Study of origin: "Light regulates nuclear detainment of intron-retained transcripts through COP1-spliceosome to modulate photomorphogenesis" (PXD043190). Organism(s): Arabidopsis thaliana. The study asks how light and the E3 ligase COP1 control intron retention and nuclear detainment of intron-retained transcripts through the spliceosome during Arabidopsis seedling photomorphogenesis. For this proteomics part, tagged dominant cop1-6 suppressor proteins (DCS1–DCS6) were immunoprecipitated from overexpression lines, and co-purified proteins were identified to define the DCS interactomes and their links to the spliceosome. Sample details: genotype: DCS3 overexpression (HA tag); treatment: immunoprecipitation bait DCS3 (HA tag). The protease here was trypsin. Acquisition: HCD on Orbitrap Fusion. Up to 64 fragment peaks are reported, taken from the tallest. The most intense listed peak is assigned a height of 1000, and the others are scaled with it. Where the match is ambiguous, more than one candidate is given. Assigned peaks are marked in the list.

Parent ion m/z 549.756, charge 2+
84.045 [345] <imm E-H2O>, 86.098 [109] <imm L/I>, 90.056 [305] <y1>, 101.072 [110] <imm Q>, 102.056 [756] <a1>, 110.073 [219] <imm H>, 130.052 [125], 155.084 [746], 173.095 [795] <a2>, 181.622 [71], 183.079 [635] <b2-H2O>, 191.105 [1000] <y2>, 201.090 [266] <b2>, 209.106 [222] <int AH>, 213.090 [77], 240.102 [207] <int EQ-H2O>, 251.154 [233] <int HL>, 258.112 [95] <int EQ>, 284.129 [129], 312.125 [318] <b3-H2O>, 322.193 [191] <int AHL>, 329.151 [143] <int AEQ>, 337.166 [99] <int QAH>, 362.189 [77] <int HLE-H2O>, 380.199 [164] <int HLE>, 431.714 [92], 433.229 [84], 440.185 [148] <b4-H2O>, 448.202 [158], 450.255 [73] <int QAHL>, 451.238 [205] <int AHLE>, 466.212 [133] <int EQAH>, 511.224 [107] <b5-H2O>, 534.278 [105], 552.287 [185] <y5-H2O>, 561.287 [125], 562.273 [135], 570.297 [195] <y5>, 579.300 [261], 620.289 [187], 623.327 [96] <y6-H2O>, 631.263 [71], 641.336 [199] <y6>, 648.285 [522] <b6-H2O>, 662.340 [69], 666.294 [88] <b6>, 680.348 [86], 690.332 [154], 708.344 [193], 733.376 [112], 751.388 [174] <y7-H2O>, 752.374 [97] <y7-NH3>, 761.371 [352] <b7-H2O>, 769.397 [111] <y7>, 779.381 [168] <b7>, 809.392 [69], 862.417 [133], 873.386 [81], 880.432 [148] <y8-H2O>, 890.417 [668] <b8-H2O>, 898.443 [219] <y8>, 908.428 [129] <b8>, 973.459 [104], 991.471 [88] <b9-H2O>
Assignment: EAEQAHLETA
Probability: 99%
Modified residues: none; Elemental formula: C45H71N13O19; Share of listed intensity explained: 76%; Species: Arabidopsis thaliana